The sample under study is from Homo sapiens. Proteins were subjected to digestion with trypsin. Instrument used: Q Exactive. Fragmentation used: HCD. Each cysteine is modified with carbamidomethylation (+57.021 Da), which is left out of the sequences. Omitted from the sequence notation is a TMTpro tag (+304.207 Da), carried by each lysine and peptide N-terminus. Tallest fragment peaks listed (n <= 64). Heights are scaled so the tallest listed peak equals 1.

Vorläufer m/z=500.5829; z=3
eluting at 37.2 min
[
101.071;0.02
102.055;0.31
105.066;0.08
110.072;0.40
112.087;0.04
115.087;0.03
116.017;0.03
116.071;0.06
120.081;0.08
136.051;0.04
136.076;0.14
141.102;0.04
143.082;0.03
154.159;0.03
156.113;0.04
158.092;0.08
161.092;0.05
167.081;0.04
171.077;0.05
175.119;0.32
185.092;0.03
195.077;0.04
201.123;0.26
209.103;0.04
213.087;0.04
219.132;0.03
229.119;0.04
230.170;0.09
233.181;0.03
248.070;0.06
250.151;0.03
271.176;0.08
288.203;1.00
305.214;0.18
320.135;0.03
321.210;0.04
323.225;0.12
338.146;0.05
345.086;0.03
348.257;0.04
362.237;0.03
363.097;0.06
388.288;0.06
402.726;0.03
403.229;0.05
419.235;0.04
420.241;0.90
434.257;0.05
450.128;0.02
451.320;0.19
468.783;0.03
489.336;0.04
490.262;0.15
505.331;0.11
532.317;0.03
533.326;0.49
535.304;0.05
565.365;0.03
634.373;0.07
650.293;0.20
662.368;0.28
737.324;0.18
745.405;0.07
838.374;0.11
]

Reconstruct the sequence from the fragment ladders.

The 3+ precursor ion, m/z 500.5829, has neutral mass 1498.727 Da.

Reading from the C-terminal end, the y series starts at water plus a proton (19.018):
y1 175.119: +156.101 = R
y2 288.203: +113.084 = L/I
y3 403.229: +115.026 = D
y4 490.262: +87.033 = S
y5 650.293: +160.031 = C(+57.02)
y6 737.324: +87.031 = S
y7 838.374: +101.050 = T
MH+ exceeds the last y ion by 661.36, corresponding to an open gap

b series, read from the N-terminus, beginning at a proton (1.007):
b1 420.241: +419.234 = D with the terminal +304.21
b2 533.326: +113.085 = L/I
b3 662.368: +129.042 = E

The matching peptide is DLETSCSDIR; 1498.726 Da is its calculated mass. The mass differences alone cannot distinguish L from I.

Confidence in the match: 0.99
Assigned peaks: 102.055: imm E, 112.087: imm R-NH3, 158.092: y1-NH3+, 175.119: y1+, 201.123: DI-CO internal, 229.119: DI internal, 248.070: SC internal, 271.176: y2-NH3+, 288.203: y2+, 305.214: whole tag, 345.086: CSD-H2O internal, 363.097: CSD internal, 403.229: y3+, 420.241: b1+, 450.128: SCSD internal, 490.262: y4+, 505.331: a2+, 533.326: b2+, 634.373: a3+, 650.293: y5+, 662.368: b3+, 737.324: y6+, 745.405: b4-H2O+, 838.374: y7+